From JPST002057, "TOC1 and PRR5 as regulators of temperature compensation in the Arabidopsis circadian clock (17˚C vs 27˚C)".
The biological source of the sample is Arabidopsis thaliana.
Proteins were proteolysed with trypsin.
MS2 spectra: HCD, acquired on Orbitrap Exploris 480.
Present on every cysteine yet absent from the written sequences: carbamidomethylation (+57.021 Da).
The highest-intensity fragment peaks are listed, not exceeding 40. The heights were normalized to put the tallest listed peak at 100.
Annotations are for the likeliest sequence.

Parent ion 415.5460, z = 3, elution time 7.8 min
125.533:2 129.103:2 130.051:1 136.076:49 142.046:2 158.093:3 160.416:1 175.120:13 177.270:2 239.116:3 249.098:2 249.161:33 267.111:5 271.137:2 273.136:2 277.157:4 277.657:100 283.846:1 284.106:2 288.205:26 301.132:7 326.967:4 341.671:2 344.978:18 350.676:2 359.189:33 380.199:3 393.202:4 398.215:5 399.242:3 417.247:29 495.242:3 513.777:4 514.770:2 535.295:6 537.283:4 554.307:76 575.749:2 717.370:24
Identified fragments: 136.076 -> Y immonium, 158.093 -> y1-17, 175.120 -> y1, 273.136 -> int(YH-28), 277.657 -> y4^2+, 301.132 -> int(YH), 350.676 -> y5-17^2+, 359.189 -> y5^2+, 417.247 -> y3, 537.283 -> y4-17, 554.307 -> y4, 717.370 -> y5
Ranked matches:
#1 [Gln->pyro-Glu]-QM[Oxidation]LRYHIER [0.90]
Elemental formula: C54H85N17O15S
Precursor mass error: +2.4 ppm
Explained intensity: 71%
Cleavages seen: 4 of 8
Order not shown by the fragments: Q1-R4, I7-E8